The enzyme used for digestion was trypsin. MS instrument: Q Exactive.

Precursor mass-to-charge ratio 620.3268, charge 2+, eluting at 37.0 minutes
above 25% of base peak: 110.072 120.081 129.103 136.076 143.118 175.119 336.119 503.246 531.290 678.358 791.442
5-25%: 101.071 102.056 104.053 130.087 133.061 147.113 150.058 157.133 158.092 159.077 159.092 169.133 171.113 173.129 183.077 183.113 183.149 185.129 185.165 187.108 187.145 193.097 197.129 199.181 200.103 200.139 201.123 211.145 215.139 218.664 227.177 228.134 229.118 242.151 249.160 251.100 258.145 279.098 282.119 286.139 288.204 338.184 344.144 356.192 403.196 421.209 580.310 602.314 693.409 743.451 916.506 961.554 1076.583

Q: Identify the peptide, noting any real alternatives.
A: {"YDGIIFGTPTR": "99%"}

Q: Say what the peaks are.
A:
imm F	120.081
imm Y	136.076
y1-NH3	158.092
y1	175.119
a2	251.100
b2	279.098
internal-DGI	286.139
b3	336.119
y3-NH3	356.192
internal-FGTP	403.196
y5	531.290
y6	678.358
y7	791.442
y9	961.554
y10	1076.583

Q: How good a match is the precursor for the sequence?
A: Taking 620.3220 as the calculated m/z, the error equals +7.7 ppm.

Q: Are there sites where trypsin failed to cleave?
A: No, none.